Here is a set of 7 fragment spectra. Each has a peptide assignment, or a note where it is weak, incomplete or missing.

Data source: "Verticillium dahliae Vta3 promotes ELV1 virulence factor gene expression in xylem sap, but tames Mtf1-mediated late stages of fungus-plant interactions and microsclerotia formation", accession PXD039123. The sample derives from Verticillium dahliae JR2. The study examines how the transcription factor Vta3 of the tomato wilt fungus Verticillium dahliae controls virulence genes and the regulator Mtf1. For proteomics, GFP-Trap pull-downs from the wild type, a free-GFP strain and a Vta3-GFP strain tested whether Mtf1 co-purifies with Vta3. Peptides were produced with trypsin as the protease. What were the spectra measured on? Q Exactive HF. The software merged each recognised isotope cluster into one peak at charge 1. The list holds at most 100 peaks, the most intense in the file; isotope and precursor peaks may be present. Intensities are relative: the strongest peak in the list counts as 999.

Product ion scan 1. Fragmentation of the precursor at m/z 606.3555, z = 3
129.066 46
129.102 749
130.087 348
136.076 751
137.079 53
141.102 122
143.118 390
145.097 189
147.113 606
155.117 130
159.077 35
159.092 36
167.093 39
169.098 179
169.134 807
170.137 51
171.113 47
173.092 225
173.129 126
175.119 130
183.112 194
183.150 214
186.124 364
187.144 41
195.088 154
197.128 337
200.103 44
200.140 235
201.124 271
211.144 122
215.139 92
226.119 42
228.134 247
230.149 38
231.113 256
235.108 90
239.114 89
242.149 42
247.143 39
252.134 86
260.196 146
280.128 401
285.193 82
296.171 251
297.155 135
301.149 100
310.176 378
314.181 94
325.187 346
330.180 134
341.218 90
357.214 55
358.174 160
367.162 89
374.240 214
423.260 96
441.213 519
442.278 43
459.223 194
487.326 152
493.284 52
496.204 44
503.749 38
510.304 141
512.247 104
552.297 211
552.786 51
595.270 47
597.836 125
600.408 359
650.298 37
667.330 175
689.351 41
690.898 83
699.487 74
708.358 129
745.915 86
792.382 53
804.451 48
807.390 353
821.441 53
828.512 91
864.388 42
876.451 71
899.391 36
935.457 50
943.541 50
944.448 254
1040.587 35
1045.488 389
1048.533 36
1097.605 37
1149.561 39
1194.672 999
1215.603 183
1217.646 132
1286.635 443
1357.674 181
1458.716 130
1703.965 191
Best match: [Carbamidomethyl]-IPVQKPGPDEVLINIK, probability 0.40; or IPVQK[Carbamidomethyl]PGPDEVLINIK, probability 0.35; or other, probability 0.25
Neutral mass: 1816.045 Da
Annotated peaks (first sequence): 129.10 is y1-18, 130.09 is y1-17, 143.12 is a1, 147.11 is y1, 171.11 is b1, 252.13 is internal PGP, 260.20 is y2, 325.19 is internal PVQ, 341.22 is internal LIN, 357.21 is y3-17, 367.16 is internal PGPD, 374.24 is y3, 487.33 is y4, 496.20 is internal PGPDE, 595.27 is internal PGPDEV, 597.84 is y11(2+), 600.41 is y5, 699.49 is y6, 828.51 is y7, 943.54 is y8, 1040.59 is y9, 1097.61 is y10, 1194.67 is y11, 1217.65 is b11

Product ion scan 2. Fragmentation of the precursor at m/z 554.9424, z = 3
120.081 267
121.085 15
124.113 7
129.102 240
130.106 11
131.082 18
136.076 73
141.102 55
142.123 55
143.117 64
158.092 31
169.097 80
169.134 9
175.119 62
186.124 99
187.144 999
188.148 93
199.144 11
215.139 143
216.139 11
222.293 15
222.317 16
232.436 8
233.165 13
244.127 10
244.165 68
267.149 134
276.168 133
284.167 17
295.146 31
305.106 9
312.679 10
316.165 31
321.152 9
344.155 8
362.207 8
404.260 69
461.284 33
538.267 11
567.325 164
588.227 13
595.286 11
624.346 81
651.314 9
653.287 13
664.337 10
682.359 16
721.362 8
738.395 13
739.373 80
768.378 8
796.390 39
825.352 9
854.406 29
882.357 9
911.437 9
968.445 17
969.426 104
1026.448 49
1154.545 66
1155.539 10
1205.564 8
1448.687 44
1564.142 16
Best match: TIFFK[Carboxymethyl]DDGNYKTR, probability 0.50; or other, probability 0.50
Neutral mass: 1661.805 Da
Annotated peaks: 120.08 is immonium F, 121.09 is immonium F 13C, 136.08 is immonium Y, 158.09 is y1-17, 175.12 is y1, 187.14 is a2, 188.15 is a2 13C, 215.14 is b2, 267.15 is internal FF-28, 276.17 is y2, 284.17 is y4(2+), 295.15 is internal FF, 362.21 is b3, 404.26 is y3, 567.33 is y4, 651.31 is y10(2+), 664.34 is y5-17, 721.36 is y6-17, 738.40 is y6, 968.45 is y8, 1154.55 is y9, 1155.54 is y9 13C, 1448.69 is y11

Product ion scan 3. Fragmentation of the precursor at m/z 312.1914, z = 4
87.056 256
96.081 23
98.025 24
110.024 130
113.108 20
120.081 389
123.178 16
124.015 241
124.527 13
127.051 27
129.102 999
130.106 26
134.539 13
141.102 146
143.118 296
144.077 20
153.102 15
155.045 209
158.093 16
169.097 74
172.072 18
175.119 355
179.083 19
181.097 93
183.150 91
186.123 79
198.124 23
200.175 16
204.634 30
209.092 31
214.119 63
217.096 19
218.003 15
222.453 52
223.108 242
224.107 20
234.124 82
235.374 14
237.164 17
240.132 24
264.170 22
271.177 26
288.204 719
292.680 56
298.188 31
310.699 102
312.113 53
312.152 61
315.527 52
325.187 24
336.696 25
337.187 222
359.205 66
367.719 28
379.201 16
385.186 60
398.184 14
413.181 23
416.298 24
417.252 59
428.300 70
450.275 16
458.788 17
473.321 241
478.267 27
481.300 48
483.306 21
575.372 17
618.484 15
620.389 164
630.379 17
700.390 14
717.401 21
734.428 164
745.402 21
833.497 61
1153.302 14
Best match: NGIKVNFK[Carbamidomethyl]IR, probability 0.90
Error: +0.9 ppm | Bond coverage: 8 of 9 | From protein: Green fluorescent protein (GFP, P42212) | Location: 159-168 | Neutral mass: 1244.736 Da
Annotated peaks: 87.06 is a1, 120.08 is immonium F, 144.08 is a2, 155.05 is b2-17, 158.09 is y1-17, 172.07 is b2, 175.12 is y1, 186.12 is internal VN-28, 198.12 is b4-18(2+), 214.12 is internal VN, 237.16 is y3(2+), 271.18 is y2-17, 288.20 is y2, 359.21 is y5-17(2+), 367.72 is y5(2+), 417.25 is y6(2+), 473.32 is y3, 481.30 is y7(2+), 620.39 is y4, 717.40 is y5-17, 734.43 is y5, 833.50 is y6

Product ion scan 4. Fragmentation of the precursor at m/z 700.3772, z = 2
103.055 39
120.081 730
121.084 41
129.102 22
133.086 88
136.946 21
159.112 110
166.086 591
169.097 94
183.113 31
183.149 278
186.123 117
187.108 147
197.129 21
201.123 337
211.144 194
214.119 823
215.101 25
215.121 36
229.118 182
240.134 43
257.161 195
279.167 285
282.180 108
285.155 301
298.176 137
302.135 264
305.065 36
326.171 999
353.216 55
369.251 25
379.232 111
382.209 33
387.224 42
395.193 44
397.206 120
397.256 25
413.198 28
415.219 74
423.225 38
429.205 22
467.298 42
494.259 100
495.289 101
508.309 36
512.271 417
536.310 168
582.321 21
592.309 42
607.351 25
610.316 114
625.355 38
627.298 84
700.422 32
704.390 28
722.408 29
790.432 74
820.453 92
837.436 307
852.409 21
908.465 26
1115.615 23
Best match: GGVAPLDPISVDLF, probability 0.99
Error: +0.3 ppm | Bond coverage: 8 of 13 | Neutral mass: 1398.740 Da
Annotated peaks: 120.08 is immonium F, 121.08 is immonium F 13C, 166.09 is y1, 186.12 is a3, 214.12 is b3, 215.12 is b3 13C, 257.16 is a4, 279.17 is y2, 282.18 is internal APL, 285.16 is b4, 298.18 is internal PIS, 302.14 is internal SVD, 326.17 is internal PLD, 382.21 is b5, 397.21 is internal APLD, 415.22 is internal ISVD, 423.23 is internal PLDP, 467.30 is a6, 495.29 is b6, 512.27 is internal PISVD, 536.31 is internal PLDPI, 582.32 is a7, 592.31 is b7-18, 610.32 is b7, 625.36 is internal PISVDL, 790.43 is y7, 820.45 is b9

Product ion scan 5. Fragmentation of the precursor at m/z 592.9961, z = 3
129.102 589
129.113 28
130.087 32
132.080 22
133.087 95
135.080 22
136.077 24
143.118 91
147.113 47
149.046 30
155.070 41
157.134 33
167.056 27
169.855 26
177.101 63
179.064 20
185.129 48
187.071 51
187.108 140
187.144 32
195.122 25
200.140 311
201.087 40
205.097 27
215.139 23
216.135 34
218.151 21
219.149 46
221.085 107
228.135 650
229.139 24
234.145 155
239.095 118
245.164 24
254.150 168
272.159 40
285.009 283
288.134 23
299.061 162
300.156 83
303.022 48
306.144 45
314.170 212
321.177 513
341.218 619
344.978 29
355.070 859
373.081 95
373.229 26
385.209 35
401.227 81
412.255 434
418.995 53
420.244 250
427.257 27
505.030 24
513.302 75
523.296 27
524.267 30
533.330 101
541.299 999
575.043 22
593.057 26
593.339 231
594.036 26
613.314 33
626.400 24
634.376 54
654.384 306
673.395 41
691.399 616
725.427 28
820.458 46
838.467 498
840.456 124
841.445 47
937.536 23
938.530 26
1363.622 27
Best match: [Carbamidomethyl]-VALAEIADVFGTLVSSK, probability 0.75; or other, probability 0.25
Neutral mass: 1775.966 Da
Annotated peaks: 129.10 is a1, 130.09 is y1-17, 147.11 is y1, 157.13 is internal AL-28, 177.10 is internal FG-28, 185.13 is internal AL, 187.07 is internal AD, 187.11 is internal VS, 187.14 is internal TL-28, 200.14 is a2, 201.09 is internal AE, 205.10 is internal FG, 215.14 is internal TL, 216.14 is y2-18, 228.14 is b2, 229.14 is b2 13C, 234.15 is y2, 254.15 is internal GTL-18, 272.16 is internal GTL, 288.13 is internal FGT-18, 300.16 is internal IAD, 306.14 is internal FGT, 314.17 is internal LAE, 321.18 is y3, 341.22 is b3, 385.21 is internal ALAE, 412.26 is b4, 420.24 is y4, 427.26 is internal LAEI, 513.30 is a5, 533.33 is y5, 541.30 is b5, 634.38 is y6, 654.38 is b6, 673.40 is y7-18, 691.40 is y7, 725.43 is b7, 820.46 is y8-18, 838.47 is y8, 937.54 is y9

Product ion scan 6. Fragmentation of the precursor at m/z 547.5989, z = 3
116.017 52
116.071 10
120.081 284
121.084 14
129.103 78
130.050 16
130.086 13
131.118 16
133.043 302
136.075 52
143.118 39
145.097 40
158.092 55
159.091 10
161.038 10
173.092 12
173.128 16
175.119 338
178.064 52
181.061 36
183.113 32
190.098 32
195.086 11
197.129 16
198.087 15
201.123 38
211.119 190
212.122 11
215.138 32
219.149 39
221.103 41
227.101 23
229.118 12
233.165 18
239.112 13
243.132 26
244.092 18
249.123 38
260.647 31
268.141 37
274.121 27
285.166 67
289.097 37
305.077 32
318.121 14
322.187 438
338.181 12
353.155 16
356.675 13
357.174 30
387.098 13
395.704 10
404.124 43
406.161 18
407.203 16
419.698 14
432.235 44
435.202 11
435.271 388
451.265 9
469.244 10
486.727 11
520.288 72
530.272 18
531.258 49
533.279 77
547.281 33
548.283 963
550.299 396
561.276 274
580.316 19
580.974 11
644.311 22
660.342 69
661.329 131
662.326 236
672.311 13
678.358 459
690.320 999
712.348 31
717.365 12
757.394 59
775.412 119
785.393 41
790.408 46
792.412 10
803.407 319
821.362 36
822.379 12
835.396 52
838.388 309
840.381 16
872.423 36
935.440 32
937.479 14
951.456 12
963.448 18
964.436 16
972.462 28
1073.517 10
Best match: [Carbamidomethyl]-ARFEELC[Carbamidomethyl]QDLFR, probability 0.75; or other, probability 0.25
Neutral mass: 1639.775 Da
Annotated peaks: 120.08 is immonium F, 121.08 is immonium F 13C, 133.04 is immonium C(cam), 158.09 is y1-17, 175.12 is y1, 201.12 is internal DL-28, 215.14 is internal EL-28, 229.12 is internal DL, 243.13 is internal EL, 244.09 is internal QD, 268.14 is b2-17, 274.12 is internal LC[Carbamidomethyl], 285.17 is b2, 289.10 is internal C[Carbamidomethyl]Q, 322.19 is y2, 357.17 is internal QDL, 404.12 is internal C[Carbamidomethyl]QD, 406.16 is internal FEE, 419.70 is y6(2+), 432.24 is b3, 435.27 is y3, 533.28 is a4, 550.30 is y4, 561.28 is b4, 660.34 is y5-18, 661.33 is y5-17, 662.33 is a5, 672.31 is b5-18, 678.36 is y5, 690.32 is b5, 775.41 is a6, 785.39 is b6-18, 803.41 is b6, 821.36 is y6-17, 838.39 is y6

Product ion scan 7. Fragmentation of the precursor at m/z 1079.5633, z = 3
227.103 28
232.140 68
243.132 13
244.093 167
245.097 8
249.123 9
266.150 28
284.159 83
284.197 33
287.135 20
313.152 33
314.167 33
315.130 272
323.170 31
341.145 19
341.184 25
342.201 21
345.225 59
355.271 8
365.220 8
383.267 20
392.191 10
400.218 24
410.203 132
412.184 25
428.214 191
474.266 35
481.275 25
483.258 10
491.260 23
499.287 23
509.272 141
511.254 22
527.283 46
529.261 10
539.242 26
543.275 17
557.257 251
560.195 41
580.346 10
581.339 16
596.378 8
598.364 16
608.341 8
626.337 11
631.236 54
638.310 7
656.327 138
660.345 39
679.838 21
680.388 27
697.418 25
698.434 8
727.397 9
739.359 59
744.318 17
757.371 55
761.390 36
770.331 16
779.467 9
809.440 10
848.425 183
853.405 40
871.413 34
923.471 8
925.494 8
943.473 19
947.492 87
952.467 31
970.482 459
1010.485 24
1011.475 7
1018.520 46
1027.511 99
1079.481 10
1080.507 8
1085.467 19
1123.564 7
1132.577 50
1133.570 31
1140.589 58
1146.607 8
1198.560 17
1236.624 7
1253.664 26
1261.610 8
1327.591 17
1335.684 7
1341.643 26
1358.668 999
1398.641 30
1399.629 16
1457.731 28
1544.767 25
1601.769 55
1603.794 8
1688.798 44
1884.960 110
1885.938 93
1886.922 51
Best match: [Carbamidomethyl]-DAALEVTNVGLLVPVSGSVPENAVSTWEIGR, probability 0.75; or other, probability 0.25
Neutral mass: 3235.668 Da
Annotated peaks: 227.10 is internal PE, 232.14 is y2, 243.13 is internal LE, 244.09 is b2, 245.10 is b2 13C, 266.15 is internal PVS-18, 284.16 is internal PVS, 284.20 is internal GLL, 287.14 is a3, 315.13 is b3, 341.15 is internal PEN, 341.18 is internal PVSG, 342.20 is internal LEV, 345.23 is y3, 383.27 is internal VGLL, 400.22 is a4, 410.20 is b4-18, 412.18 is internal PENA, 428.21 is b4, 474.27 is y4, 527.28 is internal PVSGSV, 529.26 is a5, 539.24 is b5-18, 557.26 is b5, 638.31 is b6-18, 656.33 is b6, 660.35 is y5, 679.84 is y12(2+), 739.36 is b7-18, 757.37 is b7, 761.39 is y6, 848.43 is y7, 853.41 is b8-18, 871.41 is b8, 947.49 is y8, 952.47 is b9-18, 970.48 is b9, 1010.49 is b10-17, 1027.51 is b10, 1123.56 is b11-17, 1132.58 is y10, 1140.59 is b11, 1253.66 is b12, 1261.61 is y11, 1341.64 is y12-17, 1358.67 is y12, 1457.73 is y13, 1544.77 is y14